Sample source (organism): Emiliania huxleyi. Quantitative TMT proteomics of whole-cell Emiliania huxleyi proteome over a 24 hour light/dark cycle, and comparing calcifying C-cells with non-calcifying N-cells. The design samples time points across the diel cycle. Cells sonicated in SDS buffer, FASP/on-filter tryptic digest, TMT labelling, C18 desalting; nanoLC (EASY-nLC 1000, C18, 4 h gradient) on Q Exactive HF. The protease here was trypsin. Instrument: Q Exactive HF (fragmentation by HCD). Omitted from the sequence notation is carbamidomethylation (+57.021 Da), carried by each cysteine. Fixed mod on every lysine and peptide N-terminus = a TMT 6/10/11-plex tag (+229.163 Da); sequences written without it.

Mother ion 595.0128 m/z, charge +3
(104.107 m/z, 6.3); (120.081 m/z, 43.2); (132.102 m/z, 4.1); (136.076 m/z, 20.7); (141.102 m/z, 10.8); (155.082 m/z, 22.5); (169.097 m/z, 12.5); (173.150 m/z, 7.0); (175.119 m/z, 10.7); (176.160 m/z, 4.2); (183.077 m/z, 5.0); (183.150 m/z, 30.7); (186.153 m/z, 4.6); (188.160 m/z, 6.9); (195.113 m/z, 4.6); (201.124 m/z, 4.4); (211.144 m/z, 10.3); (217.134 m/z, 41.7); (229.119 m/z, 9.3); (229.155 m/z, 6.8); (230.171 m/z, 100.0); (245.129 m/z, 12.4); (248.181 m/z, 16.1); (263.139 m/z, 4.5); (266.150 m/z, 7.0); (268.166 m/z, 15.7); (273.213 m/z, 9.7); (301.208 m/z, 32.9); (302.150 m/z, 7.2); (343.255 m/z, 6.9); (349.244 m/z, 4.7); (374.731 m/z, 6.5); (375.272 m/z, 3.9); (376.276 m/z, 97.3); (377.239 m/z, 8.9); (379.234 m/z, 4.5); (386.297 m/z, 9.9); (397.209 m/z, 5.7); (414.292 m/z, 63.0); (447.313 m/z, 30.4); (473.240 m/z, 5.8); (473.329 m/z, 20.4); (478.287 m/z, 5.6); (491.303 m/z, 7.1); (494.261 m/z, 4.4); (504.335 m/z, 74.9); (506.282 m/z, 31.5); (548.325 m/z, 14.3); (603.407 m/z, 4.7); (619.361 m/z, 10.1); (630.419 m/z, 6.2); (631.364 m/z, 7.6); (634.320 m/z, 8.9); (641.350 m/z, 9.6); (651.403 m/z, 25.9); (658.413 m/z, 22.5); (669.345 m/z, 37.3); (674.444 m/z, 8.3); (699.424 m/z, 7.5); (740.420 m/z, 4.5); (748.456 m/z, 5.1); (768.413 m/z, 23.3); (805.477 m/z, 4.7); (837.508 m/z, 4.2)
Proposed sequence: FEYVPLGPFGAK
Chance of being right: 99%
Close rivals: nothing close
Mods: only the fixed ones
Chemical formula: C82[13C]8H133N15[15N]2O20
Precursor error: +2.5 ppm
Bonds covered: 10 of 11
Source protein: fumarylacetoacetase (EMIHUDRAFT_213655, R1DNJ1)
Protein positions: 251-262
Organism: Emiliania huxleyi
Order taken from the database: P5-L6
Annotation:
y1 +K: 376.276
y2 +A: 447.313
y3 +G: 504.335
y4 +F: 651.403
y5 +P: 748.456
y5 2+: 374.731
y6 +G: 805.477
b1 +F: 377.239
b2 +E: 506.282
b3 +Y: 669.345
b4 +V: 768.413
a1: 349.244
a2: 478.287
a3: 641.350
a4: 740.420
int. GP: 155.082
int. PL-CO: 183.150
int. PL: 211.144
int. PF-CO: 217.134
int. PF: 245.129
int. YV: 263.139
int. PLG: 268.166
int. GPF: 302.150
Imm-F: 120.081
Imm-Y: 136.076
whole tag: 230.171